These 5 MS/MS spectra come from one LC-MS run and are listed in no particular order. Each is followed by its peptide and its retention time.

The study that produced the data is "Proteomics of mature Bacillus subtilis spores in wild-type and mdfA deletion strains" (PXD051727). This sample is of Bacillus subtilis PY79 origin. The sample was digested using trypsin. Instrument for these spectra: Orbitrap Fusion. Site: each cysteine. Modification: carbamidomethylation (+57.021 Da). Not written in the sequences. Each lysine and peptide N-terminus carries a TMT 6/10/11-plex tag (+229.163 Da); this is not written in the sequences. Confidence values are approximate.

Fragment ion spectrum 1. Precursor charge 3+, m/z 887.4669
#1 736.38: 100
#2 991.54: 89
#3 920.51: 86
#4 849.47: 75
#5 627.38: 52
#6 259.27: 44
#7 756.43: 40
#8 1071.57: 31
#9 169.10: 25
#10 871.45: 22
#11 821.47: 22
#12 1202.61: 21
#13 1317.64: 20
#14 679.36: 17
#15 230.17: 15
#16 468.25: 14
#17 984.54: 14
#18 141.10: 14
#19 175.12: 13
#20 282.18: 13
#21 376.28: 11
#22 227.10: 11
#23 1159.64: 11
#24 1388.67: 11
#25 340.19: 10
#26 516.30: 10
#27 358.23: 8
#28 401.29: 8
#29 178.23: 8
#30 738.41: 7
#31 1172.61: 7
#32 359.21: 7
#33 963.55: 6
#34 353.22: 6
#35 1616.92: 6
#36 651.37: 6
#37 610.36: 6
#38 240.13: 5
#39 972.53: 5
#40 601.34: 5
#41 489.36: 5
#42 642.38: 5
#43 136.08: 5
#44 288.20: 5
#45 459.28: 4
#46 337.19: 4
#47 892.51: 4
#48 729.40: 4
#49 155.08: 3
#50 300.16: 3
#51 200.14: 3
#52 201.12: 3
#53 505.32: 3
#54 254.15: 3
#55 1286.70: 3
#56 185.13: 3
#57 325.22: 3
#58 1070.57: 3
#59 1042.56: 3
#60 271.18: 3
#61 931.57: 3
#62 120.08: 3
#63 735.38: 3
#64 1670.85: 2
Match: QTGYGIAAPALADMSLDEPEIIR - 99%
Fragment ions:
#1 736.38: 100 b5
#2 991.54: 89 b8
#3 920.51: 86 b7
#4 849.47: 75 b6
#5 627.38: 52 y5
#6 259.27: 44 unassigned
#7 756.43: 40 y6
#8 1071.57: 31 y9
#9 169.10: 25 internal-AP
#10 871.45: 22 y7
#11 821.47: 22 a6
#12 1202.61: 21 y10
#13 1317.64: 20 y11
#14 679.36: 17 b4
#15 230.17: 15 cleaved tag
#16 468.25: 14 internal-PALAD
#17 984.54: 14 y8
#18 141.10: 14 internal-AP-CO
#19 175.12: 13 y1
#20 282.18: 13 internal-PAL
#21 376.28: 11 unassigned
#22 227.10: 11 internal-EP
#23 1159.64: 11 b10
#24 1388.67: 11 y12
#25 340.19: 10 internal-PEI
#26 516.30: 10 b3
#27 358.23: 8 b1
#28 401.29: 8 y3
#29 178.23: 8 unassigned
#30 738.41: 7 y6-H2O
#31 1172.61: 7 unassigned
#32 359.21: 7 unassigned
#33 963.55: 6 a8
#34 353.22: 6 internal-IAAP
#35 1616.92: 6 unassigned
#36 651.37: 6 a4
#37 610.36: 6 y5-NH3
#38 240.13: 5 internal-AAP
#39 972.53: 5 unassigned
#40 601.34: 5 unassigned
#41 489.36: 5 unassigned
#42 642.38: 5 unassigned
#43 136.08: 5 imm(Y)
#44 288.20: 5 y2
#45 459.28: 4 b2
#46 337.19: 4 unassigned
#47 892.51: 4 a7
#48 729.40: 4 unassigned
#49 155.08: 3 unassigned
#50 300.16: 3 internal-LAD
#51 200.14: 3 unassigned
#52 201.12: 3 internal-SL
#53 505.32: 3 unassigned
#54 254.15: 3 unassigned
#55 1286.70: 3 unassigned
#56 185.13: 3 internal-IA
#57 325.22: 3 unassigned
#58 1070.57: 3 unassigned
#59 1042.56: 3 unassigned
#60 271.18: 3 y2-NH3
#61 931.57: 3 unassigned
#62 120.08: 3 unassigned
#63 735.38: 3 unassigned
#64 1670.85: 2 unassigned
Probably co-isolated: EIEQLEAEILK, 2+, precursor 887.03. Ions: y1 376.28, y2 489.36, b3 601.34, b4 729.40, y6 931.57, b7 1042.56
tR = 95.3 min

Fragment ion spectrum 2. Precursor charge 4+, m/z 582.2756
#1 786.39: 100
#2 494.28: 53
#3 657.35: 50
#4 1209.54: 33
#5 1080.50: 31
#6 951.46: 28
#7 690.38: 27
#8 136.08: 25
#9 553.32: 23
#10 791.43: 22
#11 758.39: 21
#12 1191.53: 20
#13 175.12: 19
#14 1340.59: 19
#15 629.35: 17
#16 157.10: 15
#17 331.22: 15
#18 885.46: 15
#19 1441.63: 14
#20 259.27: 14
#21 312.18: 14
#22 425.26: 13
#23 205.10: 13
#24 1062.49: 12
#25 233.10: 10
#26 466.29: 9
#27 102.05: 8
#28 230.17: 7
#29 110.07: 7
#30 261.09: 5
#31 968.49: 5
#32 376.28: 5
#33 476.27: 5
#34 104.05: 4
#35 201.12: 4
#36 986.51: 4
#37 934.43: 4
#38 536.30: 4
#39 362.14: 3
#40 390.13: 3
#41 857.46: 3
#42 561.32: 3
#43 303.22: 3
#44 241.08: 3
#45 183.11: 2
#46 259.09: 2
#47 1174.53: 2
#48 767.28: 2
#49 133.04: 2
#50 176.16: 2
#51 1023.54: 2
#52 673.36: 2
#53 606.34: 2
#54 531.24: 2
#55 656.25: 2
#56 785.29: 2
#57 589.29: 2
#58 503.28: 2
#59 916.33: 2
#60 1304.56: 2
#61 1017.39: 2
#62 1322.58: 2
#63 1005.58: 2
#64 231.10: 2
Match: TYYEVTMEECTHQLHR - 99%
Fragment ions:
#1 786.39: 100 b4
#2 494.28: 53 b2
#3 657.35: 50 b3
#4 1209.54: 33 y9
#5 1080.50: 31 y8
#6 951.46: 28 y7
#7 690.38: 27 y5
#8 136.08: 25 imm(Y)
#9 553.32: 23 y4
#10 791.43: 22 y6
#11 758.39: 21 a4
#12 1191.53: 20 y9-H2O
#13 175.12: 19 y1
#14 1340.59: 19 y10
#15 629.35: 17 a3
#16 157.10: 15 unassigned
#17 331.22: 15 b1
#18 885.46: 15 b5
#19 1441.63: 14 y11
#20 259.27: 14 unassigned
#21 312.18: 14 y2
#22 425.26: 13 y3
#23 205.10: 13 internal-TM-CO
#24 1062.49: 12 y8-H2O
#25 233.10: 10 internal-TM
#26 466.29: 9 a2
#27 102.05: 8 imm(E)
#28 230.17: 7 cleaved tag
#29 110.07: 7 imm(H)
#30 261.09: 5 internal-ME
#31 968.49: 5 b6-H2O
#32 376.28: 5 unassigned
#33 476.27: 5 b2-H2O
#34 104.05: 4 imm(M)
#35 201.12: 4 internal-VT
#36 986.51: 4 b6
#37 934.43: 4 y7-NH3
#38 536.30: 4 y4-NH3
#39 362.14: 3 internal-TME
#40 390.13: 3 internal-MEE
#41 857.46: 3 a5
#42 561.32: 3 unassigned
#43 303.22: 3 a1
#44 241.08: 3 internal-EE-H2O
#45 183.11: 2 internal-VT-H2O
#46 259.09: 2 internal-EE
#47 1174.53: 2 unassigned
#48 767.28: 2 unassigned
#49 133.04: 2 imm(C(cam))
#50 176.16: 2 unassigned
#51 1023.54: 2 unassigned
#52 673.36: 2 y5-NH3
#53 606.34: 2 unassigned
#54 531.24: 2 unassigned
#55 656.25: 2 unassigned
#56 785.29: 2 unassigned
#57 589.29: 2 unassigned
#58 503.28: 2 unassigned
#59 916.33: 2 unassigned
#60 1304.56: 2 unassigned
#61 1017.39: 2 unassigned
#62 1322.58: 2 y10-H2O
#63 1005.58: 2 unassigned
#64 231.10: 2 internal-EE-CO
tR = 46.9 min

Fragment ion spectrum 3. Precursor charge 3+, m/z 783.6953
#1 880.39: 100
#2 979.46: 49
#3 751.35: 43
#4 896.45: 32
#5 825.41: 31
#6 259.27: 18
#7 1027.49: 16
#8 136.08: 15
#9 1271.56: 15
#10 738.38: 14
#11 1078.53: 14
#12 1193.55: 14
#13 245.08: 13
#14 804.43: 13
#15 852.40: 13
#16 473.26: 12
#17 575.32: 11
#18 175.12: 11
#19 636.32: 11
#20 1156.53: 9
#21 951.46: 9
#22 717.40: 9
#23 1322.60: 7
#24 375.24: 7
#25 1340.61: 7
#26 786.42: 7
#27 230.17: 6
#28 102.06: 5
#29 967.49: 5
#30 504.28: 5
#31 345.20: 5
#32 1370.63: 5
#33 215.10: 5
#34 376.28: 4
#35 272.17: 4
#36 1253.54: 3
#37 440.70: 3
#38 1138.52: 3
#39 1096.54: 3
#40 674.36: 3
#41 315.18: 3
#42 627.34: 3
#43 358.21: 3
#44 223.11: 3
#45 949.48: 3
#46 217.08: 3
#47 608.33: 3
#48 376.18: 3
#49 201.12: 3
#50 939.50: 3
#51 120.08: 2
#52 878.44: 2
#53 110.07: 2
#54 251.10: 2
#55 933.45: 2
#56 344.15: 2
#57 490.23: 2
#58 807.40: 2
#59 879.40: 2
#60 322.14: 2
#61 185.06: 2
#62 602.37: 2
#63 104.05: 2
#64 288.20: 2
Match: DQYDEVVDEMASYAESLR - 99%
Fragment ions:
#1 880.39: 100 b5
#2 979.46: 49 b6
#3 751.35: 43 b4
#4 896.45: 32 y8
#5 825.41: 31 y7
#6 259.27: 18 unassigned
#7 1027.49: 16 y9
#8 136.08: 15 imm(Y)
#9 1271.56: 15 y11
#10 738.38: 14 y6
#11 1078.53: 14 b7
#12 1193.55: 14 b8
#13 245.08: 13 internal-DE
#14 804.43: 13 unassigned
#15 852.40: 13 a5
#16 473.26: 12 b2
#17 575.32: 11 y5
#18 175.12: 11 y1
#19 636.32: 11 b3
#20 1156.53: 9 y10
#21 951.46: 9 a6
#22 717.40: 9 unassigned
#23 1322.60: 7 b9
#24 375.24: 7 y3
#25 1340.61: 7 unassigned
#26 786.42: 7 unassigned
#27 230.17: 6 cleaved tag
#28 102.06: 5 imm(E)
#29 967.49: 5 unassigned
#30 504.28: 5 y4
#31 345.20: 5 b1
#32 1370.63: 5 y12
#33 215.10: 5 internal-VD
#34 376.28: 4 unassigned
#35 272.17: 4 unassigned
#36 1253.54: 3 y11-H2O
#37 440.70: 3 unassigned
#38 1138.52: 3 y10-H2O
#39 1096.54: 3 unassigned
#40 674.36: 3 unassigned
#41 315.18: 3 unassigned
#42 627.34: 3 unassigned
#43 358.21: 3 y3-NH3
#44 223.11: 3 internal-SY-CO
#45 949.48: 3 unassigned
#46 217.08: 3 internal-ES
#47 608.33: 3 a3
#48 376.18: 3 unassigned
#49 201.12: 3 internal-SL
#50 939.50: 3 unassigned
#51 120.08: 2 unassigned
#52 878.44: 2 y8-H2O
#53 110.07: 2 unassigned
#54 251.10: 2 internal-SY
#55 933.45: 2 unassigned
#56 344.15: 2 internal-DEV
#57 490.23: 2 unassigned
#58 807.40: 2 y7-H2O
#59 879.40: 2 unassigned
#60 322.14: 2 internal-ASY
#61 185.06: 2 unassigned
#62 602.37: 2 unassigned
#63 104.05: 2 imm(M)
#64 288.20: 2 y2
tR = 102.1 min

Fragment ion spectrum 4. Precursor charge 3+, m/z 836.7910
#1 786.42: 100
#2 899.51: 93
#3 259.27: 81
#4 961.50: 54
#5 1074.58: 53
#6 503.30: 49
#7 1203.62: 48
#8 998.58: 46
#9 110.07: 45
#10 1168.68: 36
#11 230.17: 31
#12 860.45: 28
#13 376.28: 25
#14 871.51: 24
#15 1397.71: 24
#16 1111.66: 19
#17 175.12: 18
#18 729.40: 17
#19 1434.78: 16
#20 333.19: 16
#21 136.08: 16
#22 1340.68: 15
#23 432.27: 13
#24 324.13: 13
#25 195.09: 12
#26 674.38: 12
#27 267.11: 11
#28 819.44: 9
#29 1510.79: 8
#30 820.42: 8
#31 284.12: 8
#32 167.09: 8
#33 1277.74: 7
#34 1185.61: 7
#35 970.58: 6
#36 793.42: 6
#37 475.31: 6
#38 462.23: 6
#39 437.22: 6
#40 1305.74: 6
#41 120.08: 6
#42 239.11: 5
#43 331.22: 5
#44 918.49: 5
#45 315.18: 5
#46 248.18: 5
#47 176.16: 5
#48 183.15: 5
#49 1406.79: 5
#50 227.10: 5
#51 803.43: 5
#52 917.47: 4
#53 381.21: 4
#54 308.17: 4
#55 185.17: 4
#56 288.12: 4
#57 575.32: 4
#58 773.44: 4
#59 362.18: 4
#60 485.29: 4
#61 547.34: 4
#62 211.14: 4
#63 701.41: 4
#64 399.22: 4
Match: TTAPEGLVLGHEITGEVIETGR - 99%
Fragment ions:
#1 786.42: 100 b6
#2 899.51: 93 b7
#3 259.27: 81 unassigned
#4 961.50: 54 y9
#5 1074.58: 53 y10
#6 503.30: 49 b3
#7 1203.62: 48 y11
#8 998.58: 46 b8
#9 110.07: 45 imm(H)
#10 1168.68: 36 b10
#11 230.17: 31 cleaved tag
#12 860.45: 28 y8
#13 376.28: 25 unassigned
#14 871.51: 24 a7
#15 1397.71: 24 y13
#16 1111.66: 19 b9
#17 175.12: 18 y1
#18 729.40: 17 b5
#19 1434.78: 16 b12
#20 333.19: 16 y3
#21 136.08: 16 unassigned
#22 1340.68: 15 y12
#23 432.27: 13 b2
#24 324.13: 13 internal-GHE
#25 195.09: 12 internal-GH
#26 674.38: 12 y6
#27 267.11: 11 internal-HE
#28 819.44: 9 unassigned
#29 1510.79: 8 y14
#30 820.42: 8 unassigned
#31 284.12: 8 internal-PEG
#32 167.09: 8 internal-GH-CO
#33 1277.74: 7 a11
#34 1185.61: 7 y11-H2O
#35 970.58: 6 a8
#36 793.42: 6 unassigned
#37 475.31: 6 a3
#38 462.23: 6 y4
#39 437.22: 6 internal-LGHE
#40 1305.74: 6 b11
#41 120.08: 6 unassigned
#42 239.11: 5 internal-HE-CO
#43 331.22: 5 b1
#44 918.49: 5 unassigned
#45 315.18: 5 y3-H2O
#46 248.18: 5 unassigned
#47 176.16: 5 unassigned
#48 183.15: 5 unassigned
#49 1406.79: 5 a12
#50 227.10: 5 internal-PE
#51 803.43: 5 y7
#52 917.47: 4 unassigned
#53 381.21: 4 unassigned
#54 308.17: 4 internal-LGH
#55 185.17: 4 unassigned
#56 288.12: 4 internal-TGE
#57 575.32: 4 y5
#58 773.44: 4 unassigned
#59 362.18: 4 unassigned
#60 485.29: 4 b3-H2O
#61 547.34: 4 unassigned
#62 211.14: 4 unassigned
#63 701.41: 4 a5
#64 399.22: 4 internal-EGLV
tR = 74.7 min

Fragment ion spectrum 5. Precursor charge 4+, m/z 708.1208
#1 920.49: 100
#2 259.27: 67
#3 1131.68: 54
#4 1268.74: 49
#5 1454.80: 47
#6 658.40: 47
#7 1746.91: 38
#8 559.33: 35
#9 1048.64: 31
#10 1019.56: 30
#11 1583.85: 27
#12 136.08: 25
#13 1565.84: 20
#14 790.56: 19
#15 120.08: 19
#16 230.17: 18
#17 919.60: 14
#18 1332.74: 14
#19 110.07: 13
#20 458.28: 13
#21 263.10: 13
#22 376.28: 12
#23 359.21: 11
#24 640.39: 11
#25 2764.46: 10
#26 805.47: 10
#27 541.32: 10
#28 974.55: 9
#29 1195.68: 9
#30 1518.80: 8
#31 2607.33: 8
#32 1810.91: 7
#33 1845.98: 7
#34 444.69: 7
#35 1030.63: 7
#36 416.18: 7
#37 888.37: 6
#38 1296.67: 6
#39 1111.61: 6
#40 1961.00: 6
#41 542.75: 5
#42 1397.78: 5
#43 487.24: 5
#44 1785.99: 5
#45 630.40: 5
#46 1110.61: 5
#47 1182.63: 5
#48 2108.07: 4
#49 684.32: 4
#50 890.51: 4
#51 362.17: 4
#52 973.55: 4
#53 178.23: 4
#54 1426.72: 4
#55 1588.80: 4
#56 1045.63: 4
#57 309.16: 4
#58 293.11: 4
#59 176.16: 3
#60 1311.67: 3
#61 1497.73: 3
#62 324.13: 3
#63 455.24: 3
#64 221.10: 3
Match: EVTVFDVYEGEHM[+15.9949]EEGKK - 99%
Fragment ions:
#1 920.49: 100 b6
#2 259.27: 67 unassigned
#3 1131.68: 54 y6-CH4SO
#4 1268.74: 49 y7-CH4SO
#5 1454.80: 47 y9-CH4SO
#6 658.40: 47 b4
#7 1746.91: 38 y11-CH4SO
#8 559.33: 35 b3
#9 1048.64: 31 y5
#10 1019.56: 30 b7
#11 1583.85: 27 y10-CH4SO
#12 136.08: 25 imm(Y)
#13 1565.84: 20 unassigned
#14 790.56: 19 y3
#15 120.08: 19 imm(F)
#16 230.17: 18 cleaved tag
#17 919.60: 14 y4
#18 1332.74: 14 y7
#19 110.07: 13 imm(H)
#20 458.28: 13 b2
#21 263.10: 13 internal-FD
#22 376.28: 12 y1
#23 359.21: 11 b1
#24 640.39: 11 b4-H2O
#25 2764.46: 10 unassigned
#26 805.47: 10 b5
#27 541.32: 10 b3-H2O
#28 974.55: 9 unassigned
#29 1195.68: 9 y6
#30 1518.80: 8 y9
#31 2607.33: 8 unassigned
#32 1810.91: 7 y11
#33 1845.98: 7 y12-CH4SO
#34 444.69: 7 unassigned
#35 1030.63: 7 y5-H2O
#36 416.18: 7 unassigned
#37 888.37: 6 unassigned
#38 1296.67: 6 unassigned
#39 1111.61: 6 unassigned
#40 1961.00: 6 y13-CH4SO
#41 542.75: 5 unassigned
#42 1397.78: 5 y8-CH4SO
#43 487.24: 5 unassigned
#44 1785.99: 5 unassigned
#45 630.40: 5 a4
#46 1110.61: 5 unassigned
#47 1182.63: 5 b8
#48 2108.07: 4 y14-CH4SO
#49 684.32: 4 unassigned
#50 890.51: 4 unassigned
#51 362.17: 4 internal-VFD
#52 973.55: 4 unassigned
#53 178.23: 4 unassigned
#54 1426.72: 4 unassigned
#55 1588.80: 4 unassigned
#56 1045.63: 4 unassigned
#57 309.16: 4 unassigned
#58 293.11: 4 internal-YE
#59 176.16: 3 unassigned
#60 1311.67: 3 b9
#61 1497.73: 3 b11
#62 324.13: 3 internal-GEH
#63 455.24: 3 unassigned
#64 221.10: 3 unassigned
tR = 60.9 min